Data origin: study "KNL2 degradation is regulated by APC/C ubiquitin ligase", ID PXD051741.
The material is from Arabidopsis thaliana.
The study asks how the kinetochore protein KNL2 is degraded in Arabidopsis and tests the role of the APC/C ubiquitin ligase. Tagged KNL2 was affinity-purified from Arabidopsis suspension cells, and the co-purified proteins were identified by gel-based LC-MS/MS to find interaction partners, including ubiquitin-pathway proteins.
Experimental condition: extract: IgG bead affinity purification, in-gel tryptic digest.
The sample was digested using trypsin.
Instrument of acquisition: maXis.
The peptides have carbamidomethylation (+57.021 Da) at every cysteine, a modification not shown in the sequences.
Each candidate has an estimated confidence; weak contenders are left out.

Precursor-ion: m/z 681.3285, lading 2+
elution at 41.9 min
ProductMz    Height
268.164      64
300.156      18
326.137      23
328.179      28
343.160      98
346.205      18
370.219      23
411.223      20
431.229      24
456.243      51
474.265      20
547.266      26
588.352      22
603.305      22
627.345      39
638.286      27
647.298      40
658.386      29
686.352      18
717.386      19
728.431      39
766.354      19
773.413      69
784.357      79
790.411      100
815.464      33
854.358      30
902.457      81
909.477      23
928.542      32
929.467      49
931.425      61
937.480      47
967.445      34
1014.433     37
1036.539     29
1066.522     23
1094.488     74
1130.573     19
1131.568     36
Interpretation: [+26.0157]-LQYFHVEEDR
Assignment confidence: 0.35
Observed mass: 1360.642 Da
Identified fragments: 647.298 [y(5)]; 784.357 [y(6)]; 931.425 [y(7)]; 1094.488 [y(8)]; 268.164 [b(2)]; 431.229 [b(3)]; 547.266 [internal YFHV]